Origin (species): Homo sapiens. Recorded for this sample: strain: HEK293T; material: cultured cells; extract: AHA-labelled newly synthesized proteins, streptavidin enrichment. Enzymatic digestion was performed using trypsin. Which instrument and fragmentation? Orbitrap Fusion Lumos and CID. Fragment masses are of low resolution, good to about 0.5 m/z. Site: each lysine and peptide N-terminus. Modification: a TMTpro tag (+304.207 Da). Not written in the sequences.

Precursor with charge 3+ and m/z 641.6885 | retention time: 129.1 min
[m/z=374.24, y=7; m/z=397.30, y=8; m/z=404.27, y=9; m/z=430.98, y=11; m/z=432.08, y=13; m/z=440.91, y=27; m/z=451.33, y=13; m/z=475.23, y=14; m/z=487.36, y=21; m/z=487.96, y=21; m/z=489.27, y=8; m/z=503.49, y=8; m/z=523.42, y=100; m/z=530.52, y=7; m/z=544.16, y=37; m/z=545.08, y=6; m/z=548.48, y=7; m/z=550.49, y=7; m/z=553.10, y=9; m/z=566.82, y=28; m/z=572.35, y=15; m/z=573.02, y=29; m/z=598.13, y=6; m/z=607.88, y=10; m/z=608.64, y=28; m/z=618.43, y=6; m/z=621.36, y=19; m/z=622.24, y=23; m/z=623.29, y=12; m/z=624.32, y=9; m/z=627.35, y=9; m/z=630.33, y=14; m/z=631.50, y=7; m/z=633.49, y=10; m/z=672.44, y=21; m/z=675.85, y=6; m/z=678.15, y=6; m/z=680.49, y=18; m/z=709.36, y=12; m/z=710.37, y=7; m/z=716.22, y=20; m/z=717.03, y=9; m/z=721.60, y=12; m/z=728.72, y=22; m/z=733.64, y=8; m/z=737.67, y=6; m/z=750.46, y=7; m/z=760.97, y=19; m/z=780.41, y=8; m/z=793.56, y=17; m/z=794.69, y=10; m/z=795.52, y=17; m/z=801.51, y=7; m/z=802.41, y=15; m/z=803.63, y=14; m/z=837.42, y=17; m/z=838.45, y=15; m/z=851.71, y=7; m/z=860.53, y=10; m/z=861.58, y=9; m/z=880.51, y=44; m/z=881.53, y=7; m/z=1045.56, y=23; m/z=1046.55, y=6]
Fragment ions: 404.27 (y3 +NDR); 475.23 (y4 +A); 622.24 (y5 +F); 709.36 (y6 +S); 780.41 (y7 +A); 837.42 (y8 +G); 618.43 (b3 +IEA); 860.53 (b5 +LE); 544.16 (b7^2 +LL); 572.35 (b8^2 +G); 607.88 (b9^2 +A); 523.42 (y10-H2O^2); 623.29 (y5 iso1); 710.37 (y6 iso1)
Candidates, best first:
1) IEALELLGASFANDR	99%
PTMs: only the fixed ones; Elemental formula: C79[13C]7H140N20[15N]2O27; Calculated mass: 1922.0434 Da; Precursor mass error: +0.2 ppm; Intensity explained: 29%; Bonds covered: 8 of 14; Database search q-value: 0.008; From protein: Protein fem-1 homolog B (FEM1B, Q9UK73); Species: Homo sapiens; Measured neutral mass: 1922.044 Da